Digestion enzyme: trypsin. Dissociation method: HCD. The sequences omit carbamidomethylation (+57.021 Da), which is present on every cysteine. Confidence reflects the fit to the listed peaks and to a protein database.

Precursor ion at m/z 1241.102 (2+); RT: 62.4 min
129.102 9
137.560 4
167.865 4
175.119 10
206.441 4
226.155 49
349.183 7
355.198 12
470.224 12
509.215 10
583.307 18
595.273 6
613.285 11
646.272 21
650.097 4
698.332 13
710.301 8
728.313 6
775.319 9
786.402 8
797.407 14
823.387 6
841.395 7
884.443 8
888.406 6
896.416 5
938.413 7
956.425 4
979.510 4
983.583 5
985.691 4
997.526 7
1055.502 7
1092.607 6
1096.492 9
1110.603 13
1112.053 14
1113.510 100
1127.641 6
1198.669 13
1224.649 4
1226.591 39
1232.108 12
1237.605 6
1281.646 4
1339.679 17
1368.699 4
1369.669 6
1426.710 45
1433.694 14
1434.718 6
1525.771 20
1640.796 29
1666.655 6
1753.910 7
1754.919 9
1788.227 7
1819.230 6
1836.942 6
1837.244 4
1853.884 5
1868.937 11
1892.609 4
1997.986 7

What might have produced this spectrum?
1) EEPKEDIDVSILPQLEHCSSR - 0.99

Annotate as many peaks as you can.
{"y1": 175.119, "y3": 349.183, "y4": 509.215, "y5": 646.272, "y6": 775.319, "y7": 888.406, "y9": 1113.510, "y10": 1226.591, "y11": 1339.679, "y12": 1426.710, "y13": 1525.771, "y14": 1640.796, "y15": 1753.910, "y16": 1868.937, "y17": 1997.986, "y19^2": 1112.053, "b5": 613.285, "b6": 728.313, "b7": 841.395, "b8": 956.425, "b9": 1055.502, "b12": 1368.699, "b14^2": 797.407, "y9-NH3": 1096.492, "b5-H2O": 595.273, "b6-H2O": 710.301, "b7-H2O": 823.387, "b8-H2O": 938.413, "b11-H2O": 1237.605, "prec-H2O^2": 1232.108, "int(PK)": 226.155, "int(EPK)": 355.198, "int(PKED)": 470.224, "int(PKEDI)": 583.307, "y15 M+1": 1754.919}